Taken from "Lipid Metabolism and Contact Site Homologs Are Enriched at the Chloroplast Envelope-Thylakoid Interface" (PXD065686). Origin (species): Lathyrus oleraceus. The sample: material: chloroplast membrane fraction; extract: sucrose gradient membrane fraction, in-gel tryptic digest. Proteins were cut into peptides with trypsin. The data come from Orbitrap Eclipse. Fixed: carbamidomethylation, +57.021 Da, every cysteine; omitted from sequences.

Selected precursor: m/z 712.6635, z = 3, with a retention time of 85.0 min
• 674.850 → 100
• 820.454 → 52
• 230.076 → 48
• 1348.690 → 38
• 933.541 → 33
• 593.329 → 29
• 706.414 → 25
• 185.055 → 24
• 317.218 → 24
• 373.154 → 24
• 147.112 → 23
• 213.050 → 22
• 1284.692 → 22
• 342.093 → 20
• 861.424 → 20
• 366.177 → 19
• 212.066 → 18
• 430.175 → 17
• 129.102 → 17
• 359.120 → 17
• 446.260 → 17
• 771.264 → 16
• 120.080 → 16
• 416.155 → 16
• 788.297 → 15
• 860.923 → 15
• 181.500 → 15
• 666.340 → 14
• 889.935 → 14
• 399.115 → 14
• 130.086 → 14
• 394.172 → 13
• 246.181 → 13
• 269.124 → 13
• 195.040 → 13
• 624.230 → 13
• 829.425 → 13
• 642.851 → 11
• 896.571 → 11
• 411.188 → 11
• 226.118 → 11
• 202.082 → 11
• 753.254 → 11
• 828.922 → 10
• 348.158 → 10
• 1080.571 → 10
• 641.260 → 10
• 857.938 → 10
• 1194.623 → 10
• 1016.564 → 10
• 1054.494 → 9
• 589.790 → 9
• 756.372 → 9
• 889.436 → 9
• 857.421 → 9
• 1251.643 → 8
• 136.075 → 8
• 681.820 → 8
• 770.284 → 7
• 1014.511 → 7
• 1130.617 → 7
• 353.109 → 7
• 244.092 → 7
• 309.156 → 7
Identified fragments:
m/z 674.850: y12^2
m/z 820.454: y7
m/z 230.076: b2
m/z 1348.690: y12
m/z 933.541: y8
m/z 593.329: y5
m/z 706.414: y6
m/z 317.218: y3
m/z 373.154: int. PAGM(+15.99)
m/z 147.112: y1
m/z 213.050: b2-NH3
m/z 1284.692: y12-CH4SO
m/z 342.093: b3-NH3
m/z 861.424: y16^2 isotope
m/z 212.066: b2-H2O
m/z 129.102: y1-H2O
m/z 359.120: b3
m/z 446.260: y4
m/z 771.264: b8-NH3
m/z 120.080: imm. F
m/z 788.297: b8
m/z 860.923: y16^2
m/z 666.340: y12-NH3^2
m/z 889.935: y17^2 isotope
m/z 399.115: b4-NH3
m/z 130.086: y1-NH3
m/z 246.181: y2
m/z 269.124: int. PGN
m/z 624.230: b7-NH3
m/z 829.425: y16-CH4SO^2 isotope
m/z 642.851: y12-CH4SO^2
m/z 226.118: int. GPA
m/z 202.082: a2
m/z 828.922: y16-CH4SO^2
m/z 348.158: int. FEA
m/z 1080.571: y9
m/z 641.260: b7
m/z 1194.623: y10
m/z 889.436: y17^2
m/z 1251.643: y11
m/z 770.284: b8-H2O
m/z 1130.617: y10-CH4SO
m/z 244.092: int. NE
Rank 1: DNEGPAGM(+15.99)PGNM(+15.99)LNLFEAVK - 99%
Modifications: oxidation on M8 and oxidation on M12
Error: +1.1 ppm
Bonds covered: 16 of 19
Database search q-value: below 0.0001
From protein: Nucleoid-associated protein (KIW84_040272, A0A9D4X9R7)
Residues: 68-87
Taxon: Pisum sativum
Neutral mass: 2134.969 Da
Stretches of unproven order: D1-N2, P5-G7